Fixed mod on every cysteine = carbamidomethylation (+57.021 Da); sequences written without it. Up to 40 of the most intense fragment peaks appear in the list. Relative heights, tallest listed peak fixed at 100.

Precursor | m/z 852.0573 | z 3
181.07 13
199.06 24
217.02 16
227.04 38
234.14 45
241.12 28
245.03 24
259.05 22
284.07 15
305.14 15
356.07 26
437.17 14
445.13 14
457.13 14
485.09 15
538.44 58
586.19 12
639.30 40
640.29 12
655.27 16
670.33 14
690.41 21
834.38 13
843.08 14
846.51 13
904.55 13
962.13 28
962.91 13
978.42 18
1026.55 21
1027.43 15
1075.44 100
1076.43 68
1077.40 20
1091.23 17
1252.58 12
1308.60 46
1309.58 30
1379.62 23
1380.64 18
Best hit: EDEEEDDDVVAPK[+8.0142]PPIEPEEEK[+8.0142]
Estimated confidence: 99%
Modified residues: a heavy SILAC label on K13 and a heavy SILAC label on K22
Formula: C95[13C]12H164N20[15N]4O47
Precursor error: +1.4 ppm
Protein: Cytoplasmic dynein 1 intermediate chain 2 (DYNC1I2, Q13409)
Observed mass: 2553.150 Da
Peak identities: 217.02: a2, 227.04: b2-H2O, 245.03: b2, 284.07: y2, 356.07: b3-H2O, 437.17: y11 3+, 485.09: b4-H2O, 538.44: y9 2+, 639.30: y5, 640.29: y5 isotope, 655.27: y11 2+, 690.41: y12 2+, 904.55: y16 2+, 962.13: y17 2+, 978.42: y8, 1026.55: y18 2+, 1075.44: y9, 1076.43: y9 isotope, 1091.23: y19 2+, 1308.60: y11, 1309.58: y11 isotope, 1379.62: y12, 1380.64: y12 isotope

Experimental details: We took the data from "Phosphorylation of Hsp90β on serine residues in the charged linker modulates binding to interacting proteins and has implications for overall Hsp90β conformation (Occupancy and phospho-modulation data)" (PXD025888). Source organism: Homo sapiens. The spectra were recorded on Orbitrap Fusion. Fragments were measured at unit resolution, so match them within 0.5 m/z.